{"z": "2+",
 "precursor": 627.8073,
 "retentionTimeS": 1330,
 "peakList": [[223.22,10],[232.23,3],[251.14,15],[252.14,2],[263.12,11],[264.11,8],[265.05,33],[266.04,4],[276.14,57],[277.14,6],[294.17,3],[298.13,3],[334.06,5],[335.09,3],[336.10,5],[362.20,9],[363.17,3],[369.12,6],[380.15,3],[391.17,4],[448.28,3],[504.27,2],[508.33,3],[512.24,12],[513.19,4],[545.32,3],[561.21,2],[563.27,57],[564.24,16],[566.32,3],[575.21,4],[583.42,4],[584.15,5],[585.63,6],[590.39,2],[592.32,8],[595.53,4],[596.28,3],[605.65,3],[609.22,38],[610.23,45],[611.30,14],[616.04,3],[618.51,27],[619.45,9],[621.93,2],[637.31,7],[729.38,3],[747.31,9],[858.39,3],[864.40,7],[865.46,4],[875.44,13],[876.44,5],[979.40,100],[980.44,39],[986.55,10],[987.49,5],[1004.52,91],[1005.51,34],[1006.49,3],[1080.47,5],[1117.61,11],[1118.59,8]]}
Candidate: HIEQENIDTR (confident)
PTMs: none
Elemental formula: C51H83N17O20
Monoisotopic mass: 1253.6000 Da
Mass error: +0.0 ppm
Bond coverage: 9 of 9
Organism: Escherichia coli
Neutral mass: 1253.600 Da
Order taken from the database: none
Assignments:
* 223.22 = a2+
* 251.14 = b2+
* 276.14 = y2+
* 362.20 = b3-H2O+
* 363.17 = b3-H2O+ 13C
* 380.15 = b3+
* 391.17 = y3+
* 504.27 = y4+
* 508.33 = b4+
* 618.51 = y5+
* 619.45 = y5+ 13C
* 637.31 = b5+
* 729.38 = y6-H2O+
* 747.31 = y6+
* 858.39 = y7-NH3+
* 864.40 = b7+
* 865.46 = b7+ 13C
* 875.44 = y7+
* 876.44 = y7+ 13C
* 979.40 = b8+
* 980.44 = b8+ 13C
* 986.55 = y8-H2O+
* 1004.52 = y8+
* 1005.51 = y8+ 13C
* 1080.47 = b9+
* 1117.61 = y9+
* 1118.59 = y9+ 13C

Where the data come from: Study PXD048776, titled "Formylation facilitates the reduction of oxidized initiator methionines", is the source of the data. Origin (species): Escherichia coli. Conditions of this sample: method: C18 nanoLC, Orbitrap Fusion Lumos, positive mode, DDA CID. Cleaved with trypsin. Fragmentation method: CID. Fragment m/z values are accurate only to about 0.5.